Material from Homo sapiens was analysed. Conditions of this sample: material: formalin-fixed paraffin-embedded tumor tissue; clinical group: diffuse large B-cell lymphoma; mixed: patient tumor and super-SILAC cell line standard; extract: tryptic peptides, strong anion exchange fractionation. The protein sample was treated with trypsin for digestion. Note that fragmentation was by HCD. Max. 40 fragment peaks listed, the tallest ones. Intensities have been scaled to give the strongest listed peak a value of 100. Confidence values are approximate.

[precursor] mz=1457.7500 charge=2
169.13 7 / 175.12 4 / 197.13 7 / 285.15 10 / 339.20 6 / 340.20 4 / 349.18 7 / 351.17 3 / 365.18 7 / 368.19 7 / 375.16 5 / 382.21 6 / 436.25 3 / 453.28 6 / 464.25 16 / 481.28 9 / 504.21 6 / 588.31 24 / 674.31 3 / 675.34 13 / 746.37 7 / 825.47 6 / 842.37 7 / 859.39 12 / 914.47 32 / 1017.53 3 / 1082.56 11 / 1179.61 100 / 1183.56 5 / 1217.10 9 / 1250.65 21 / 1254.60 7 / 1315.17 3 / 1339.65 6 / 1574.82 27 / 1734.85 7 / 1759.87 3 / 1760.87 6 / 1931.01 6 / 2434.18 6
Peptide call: IGNPVPYNEGLGQPQVAPPAPAASPAASSR picked at isotope +1 [very likely, 90%]
Formula: C128H201N37O41
Share of listed intensity explained: 84%
Bonds covered: 14 of 29
From protein: Replication protein A 70 kDa DNA-binding subunit (RPA1, P27694)
Protein positions: 112-141
Protein's organism: Homo sapiens
Observed mass: 2913.485 Da (M+1 peak)
Residues the ladder does not order: I1-N3, P6-L11, G12-Q13, P14-V16, P19-A20, P21-A22, P25-A27
Ions assigned:
169.13 7 int. PV-CO / 175.12 4 y1 / 197.13 7 int. PV / 285.15 10 b3 / 339.20 6 unknown / 340.20 4 unknown / 349.18 7 y3 / 351.17 3 unknown / 365.18 7 b4-NH3 / 368.19 7 int. GNPV / 375.16 5 int. PYN / 382.21 6 b4 / 436.25 3 unknown / 453.28 6 a5 / 464.25 16 b5-NH3 / 481.28 9 b5 / 504.21 6 int. PYNE / 588.31 24 y6 / 674.31 3 int. PYNEGL / 675.34 13 y7 / 746.37 7 y8 / 825.47 6 unknown / 842.37 7 unknown / 859.39 12 unknown / 914.47 32 y10 / 1017.53 3 unknown / 1082.56 11 y12 / 1179.61 100 y13 / 1183.56 5 unknown / 1217.10 9 y25++ / 1250.65 21 y14 / 1254.60 7 unknown / 1315.17 3 y27++ / 1339.65 6 b13 / 1574.82 27 y17 / 1734.85 7 b17 / 1759.87 3 y19 / 1760.87 6 y19 isotope / 1931.01 6 unknown / 2434.18 6 unknown